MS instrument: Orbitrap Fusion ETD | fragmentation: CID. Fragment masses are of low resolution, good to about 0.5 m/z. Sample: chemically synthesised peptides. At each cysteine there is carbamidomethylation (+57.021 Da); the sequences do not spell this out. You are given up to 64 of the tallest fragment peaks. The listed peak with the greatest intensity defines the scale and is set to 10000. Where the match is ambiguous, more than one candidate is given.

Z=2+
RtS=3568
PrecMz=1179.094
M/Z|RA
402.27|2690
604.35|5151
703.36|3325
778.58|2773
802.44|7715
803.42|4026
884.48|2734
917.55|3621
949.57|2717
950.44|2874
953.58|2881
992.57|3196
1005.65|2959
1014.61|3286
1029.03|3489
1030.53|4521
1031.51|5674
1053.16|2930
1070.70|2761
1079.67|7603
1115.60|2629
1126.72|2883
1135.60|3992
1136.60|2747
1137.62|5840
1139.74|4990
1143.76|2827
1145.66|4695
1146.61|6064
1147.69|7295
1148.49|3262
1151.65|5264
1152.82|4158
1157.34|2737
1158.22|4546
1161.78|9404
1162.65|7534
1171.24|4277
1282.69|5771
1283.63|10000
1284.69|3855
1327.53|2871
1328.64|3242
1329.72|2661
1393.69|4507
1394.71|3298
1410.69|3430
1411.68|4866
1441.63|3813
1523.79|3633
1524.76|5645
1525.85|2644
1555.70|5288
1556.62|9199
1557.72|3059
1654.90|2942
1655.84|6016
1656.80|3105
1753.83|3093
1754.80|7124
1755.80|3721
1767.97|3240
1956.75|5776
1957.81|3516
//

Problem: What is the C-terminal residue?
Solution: K (lysine).

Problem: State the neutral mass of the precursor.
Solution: 2356.173 Da, the result of (m/z minus 1.00728) times 2.

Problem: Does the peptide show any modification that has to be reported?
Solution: The answer is no.

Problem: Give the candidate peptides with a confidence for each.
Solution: SITSAMNELQHDLDVVSDALAK, firm, 99%

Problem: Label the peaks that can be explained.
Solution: y4 402.27 | y6 +SD 604.35 | y7 +V 703.36 | y8 +V 802.44 | y9 +D 917.55 | y10 +L 1030.53 | y11 +D 1145.66 | y12 +H 1282.69 | y13 +Q 1410.69 | y14 +L 1523.79 | y17^2 +MNE 949.57 | y21^2 1135.60 | b12 1327.53 | b14 +LD 1555.70 | b14^2 778.58 | b15 +V 1654.90 | b16 +V 1753.83 | y21-H2O^2 1126.72 | y8 iso1 803.42

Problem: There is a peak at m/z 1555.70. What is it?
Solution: Ion b14 is the peak at m/z 1555.70: the first 14 residues (SITSAMNELQHDLD), charge 1+.

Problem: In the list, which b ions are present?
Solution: b12, b14, b15 and b16.

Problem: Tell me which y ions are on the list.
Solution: y4, y6, y7, y8, y9, y10, y11, y12, y13, y14, y17 and y21.